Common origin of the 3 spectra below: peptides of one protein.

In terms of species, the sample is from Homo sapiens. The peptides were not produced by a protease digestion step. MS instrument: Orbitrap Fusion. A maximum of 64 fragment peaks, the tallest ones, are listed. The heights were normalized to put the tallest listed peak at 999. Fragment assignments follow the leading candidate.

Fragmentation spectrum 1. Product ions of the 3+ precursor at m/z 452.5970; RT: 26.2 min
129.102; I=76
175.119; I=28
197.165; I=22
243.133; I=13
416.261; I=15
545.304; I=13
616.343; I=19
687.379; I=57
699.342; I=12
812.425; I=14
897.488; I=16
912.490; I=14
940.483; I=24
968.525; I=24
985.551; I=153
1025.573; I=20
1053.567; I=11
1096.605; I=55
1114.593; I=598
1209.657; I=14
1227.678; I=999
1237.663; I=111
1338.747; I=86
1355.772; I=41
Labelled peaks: {"y1": 175.119, "int LE": 243.133, "y3": 416.261, "y4": 545.304, "y5": 616.343, "y6": 687.379, "y8-NH3": 897.488, "y9-NH3": 968.525, "y9": 985.551, "y10": 1114.593, "y11": 1227.678, "prec": 1355.772}
Peptide: KLEAARAAEQLR
Confidence: very strong
Lower-ranked matches: none in contention

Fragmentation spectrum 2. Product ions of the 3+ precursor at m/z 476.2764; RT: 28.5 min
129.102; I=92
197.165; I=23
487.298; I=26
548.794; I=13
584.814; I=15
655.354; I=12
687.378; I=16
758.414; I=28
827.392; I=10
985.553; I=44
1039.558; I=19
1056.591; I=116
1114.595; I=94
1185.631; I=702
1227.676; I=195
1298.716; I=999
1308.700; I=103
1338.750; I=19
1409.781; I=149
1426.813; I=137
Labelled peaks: {"y4": 487.298, "y6": 687.378, "y7": 758.414, "y9": 985.553, "y10-NH3": 1039.558, "y10": 1056.591, "y11": 1185.631, "y12": 1298.716, "prec": 1426.813}
Peptide: KLEAARAAEQLRA
Confidence: very strong
Lower-ranked matches: none in contention

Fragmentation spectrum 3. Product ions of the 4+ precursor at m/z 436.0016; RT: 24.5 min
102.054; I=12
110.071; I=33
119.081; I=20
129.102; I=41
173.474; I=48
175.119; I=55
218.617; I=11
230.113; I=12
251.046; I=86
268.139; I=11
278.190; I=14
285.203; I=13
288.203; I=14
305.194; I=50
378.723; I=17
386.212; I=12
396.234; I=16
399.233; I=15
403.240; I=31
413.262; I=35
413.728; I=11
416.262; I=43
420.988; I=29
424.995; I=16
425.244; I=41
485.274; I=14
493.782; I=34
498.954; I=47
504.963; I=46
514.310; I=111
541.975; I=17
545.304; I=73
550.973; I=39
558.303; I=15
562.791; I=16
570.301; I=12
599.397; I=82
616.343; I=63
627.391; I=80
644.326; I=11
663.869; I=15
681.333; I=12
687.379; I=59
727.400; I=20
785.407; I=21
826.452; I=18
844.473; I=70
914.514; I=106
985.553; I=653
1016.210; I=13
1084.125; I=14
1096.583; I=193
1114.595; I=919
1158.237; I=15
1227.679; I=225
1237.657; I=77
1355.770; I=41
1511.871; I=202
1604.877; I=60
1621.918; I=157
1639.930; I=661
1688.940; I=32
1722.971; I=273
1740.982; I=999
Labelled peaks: {"imm(E)": 102.054, "y1": 175.119, "b2": 230.113, "int RK": 285.203, "y2": 288.203, "b5-H2O^2": 305.194, "b6^2": 378.723, "b3": 386.212, "y3-NH3": 399.233, "int QRK": 413.262, "y7-NH3^2": 413.728, "y3": 416.262, "b4": 514.310, "y4": 545.304, "a5": 599.397, "y5": 616.343, "b5": 627.391, "y6": 687.379, "b13^2": 727.400, "y7-NH3": 826.452, "y8": 914.514, "y9": 985.553, "y10-H2O": 1096.583, "y10": 1114.595, "y11": 1227.679, "y12": 1355.770, "y13": 1511.871, "y14-H2O": 1621.918, "y14": 1639.930, "prec": 1740.982}
Peptide: TQRKLEAARAAEQLR
Confidence: very strong
Lower-ranked matches: none in contention

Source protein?
HLA class I histocompatibility antigen, C alpha chain (HLA-C, P10321).

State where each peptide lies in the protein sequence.
TQRKLEAARAAEQLR (167-181), KLEAARAAEQLR (170-181), KLEAARAAEQLRA (170-182).

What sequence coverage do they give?
16 out of 366 residues (4%).